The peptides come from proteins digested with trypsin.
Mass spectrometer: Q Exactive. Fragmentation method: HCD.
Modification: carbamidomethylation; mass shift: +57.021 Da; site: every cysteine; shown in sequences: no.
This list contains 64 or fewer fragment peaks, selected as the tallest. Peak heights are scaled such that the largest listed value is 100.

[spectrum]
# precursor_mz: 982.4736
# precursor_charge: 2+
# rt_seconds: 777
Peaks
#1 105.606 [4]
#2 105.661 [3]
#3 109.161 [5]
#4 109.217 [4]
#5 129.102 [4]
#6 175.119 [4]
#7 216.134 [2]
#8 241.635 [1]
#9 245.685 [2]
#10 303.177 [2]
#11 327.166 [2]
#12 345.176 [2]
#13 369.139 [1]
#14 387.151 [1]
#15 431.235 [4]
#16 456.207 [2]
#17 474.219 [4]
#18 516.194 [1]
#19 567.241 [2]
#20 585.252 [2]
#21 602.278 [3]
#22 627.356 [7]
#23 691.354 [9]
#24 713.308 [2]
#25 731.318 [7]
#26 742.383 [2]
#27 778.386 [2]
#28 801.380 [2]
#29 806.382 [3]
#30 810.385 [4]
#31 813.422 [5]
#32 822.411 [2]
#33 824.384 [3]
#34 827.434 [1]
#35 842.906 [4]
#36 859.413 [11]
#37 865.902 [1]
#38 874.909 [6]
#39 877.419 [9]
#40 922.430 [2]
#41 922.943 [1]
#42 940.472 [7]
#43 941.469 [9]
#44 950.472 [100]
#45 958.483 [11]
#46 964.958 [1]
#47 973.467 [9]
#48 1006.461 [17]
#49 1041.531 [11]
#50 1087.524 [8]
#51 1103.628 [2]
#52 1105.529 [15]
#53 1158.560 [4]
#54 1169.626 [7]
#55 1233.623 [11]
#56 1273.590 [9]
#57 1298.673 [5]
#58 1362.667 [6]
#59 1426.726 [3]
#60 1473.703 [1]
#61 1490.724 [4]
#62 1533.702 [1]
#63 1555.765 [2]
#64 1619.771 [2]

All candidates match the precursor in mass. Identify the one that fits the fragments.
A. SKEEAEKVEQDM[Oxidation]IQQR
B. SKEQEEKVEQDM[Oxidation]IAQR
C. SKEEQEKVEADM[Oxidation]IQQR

Result: C, SKEEQEKVEADM[Oxidation]IQQR.

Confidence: firm, 99%
Labelled peaks:
950.472,prec-CH4SO++
1006.461,y8
1105.529,y9
1041.531,y9-CH4SO
958.483,b8
1233.623,y10
859.413,b7
973.467,prec-H2O++
877.419,y7
691.354,y5
1273.590,b11
1087.524,b9
940.472,b8-H2O
1169.626,y10-CH4SO
731.318,b6
627.356,y5-CH4SO
874.909,y14++
1362.667,y11
1298.673,y11-CH4SO
813.422,y7-CH4SO
842.906,y14-CH4SO++
1490.724,y12
431.235,y3
474.219,b4
175.119,y1
810.385,y13++
1158.560,b10
806.382,y6
1426.726,y12-CH4SO
602.278,b5
345.176,b3
456.207,b4-H2O
216.134,b2
742.383,y6-CH4SO
778.386,y13-CH4SO++
1619.771,y13
713.308,b6-H2O
327.166,b3-H2O
303.177,y2
1555.765,y13-CH4SO
801.380,y13-H2O++
585.252,b5-NH3
865.902,y14-H2O++
387.151,EEQ internal
1533.702,b13
1473.703,y12-NH3
516.194,EEQE internal
369.139,EEQ-H2O internal